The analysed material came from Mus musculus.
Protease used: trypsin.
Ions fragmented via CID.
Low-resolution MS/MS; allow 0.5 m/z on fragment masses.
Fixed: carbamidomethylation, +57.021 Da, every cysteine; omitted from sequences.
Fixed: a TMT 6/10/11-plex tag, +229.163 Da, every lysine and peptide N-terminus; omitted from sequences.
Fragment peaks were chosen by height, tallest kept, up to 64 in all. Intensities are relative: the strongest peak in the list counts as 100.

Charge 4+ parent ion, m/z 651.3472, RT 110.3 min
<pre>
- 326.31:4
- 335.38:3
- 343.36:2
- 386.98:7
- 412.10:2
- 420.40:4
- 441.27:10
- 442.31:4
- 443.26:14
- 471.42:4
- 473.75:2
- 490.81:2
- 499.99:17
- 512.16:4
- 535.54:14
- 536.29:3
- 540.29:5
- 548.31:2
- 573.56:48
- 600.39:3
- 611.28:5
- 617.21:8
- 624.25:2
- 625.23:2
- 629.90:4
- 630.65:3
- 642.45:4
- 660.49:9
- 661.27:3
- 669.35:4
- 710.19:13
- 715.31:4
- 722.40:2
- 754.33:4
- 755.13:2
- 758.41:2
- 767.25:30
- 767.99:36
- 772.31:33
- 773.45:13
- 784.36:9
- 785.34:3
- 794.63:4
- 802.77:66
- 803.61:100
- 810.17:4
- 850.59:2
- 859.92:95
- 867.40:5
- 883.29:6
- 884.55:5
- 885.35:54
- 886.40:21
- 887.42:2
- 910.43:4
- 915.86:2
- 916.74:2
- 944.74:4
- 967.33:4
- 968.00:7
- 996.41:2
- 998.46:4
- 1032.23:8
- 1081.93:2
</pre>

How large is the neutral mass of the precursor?
From (m/z − 1.00728) × 4 we get 2601.360 Da.

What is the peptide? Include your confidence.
{"LQEDGLLADVSHVIVDEVHER": "99%"}

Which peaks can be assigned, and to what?
- y3, 441.27
- y4, 540.29
- y5, 669.35
- y6, 784.36
- y7, 883.29
- y8, 996.41
- y11++, 660.49
- y12++, 710.19
- y14++, 802.77
- y15++, 859.92
- y15+++, 573.56
- y16++, 915.86
- b1, 343.36
- b2, 471.42
- b3, 600.39
- b4, 715.31
- b5, 772.31
- b6, 885.35
- b7, 998.46
- b7++, 499.99
- b17++, 1032.23
- b6-H2O, 867.40
- a2, 443.26
- y14+++ or b8++, 535.54
- y13++ or b19+++, 767.25
- b5 iso1, 773.45
- y6 iso1, 785.34
- b6 iso1, 886.40

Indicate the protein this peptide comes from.
ATP-dependent RNA helicase DHX29 (Dhx29, Q6PGC1), residues 686 to 706.

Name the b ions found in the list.
b1, b2, b3, b4, b5, b6, b7 and b17.

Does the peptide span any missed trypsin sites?
Missed sites: 0.

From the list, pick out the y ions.
y3, y4, y5, y6, y7, y8, y11, y12, y14, y15 and y16.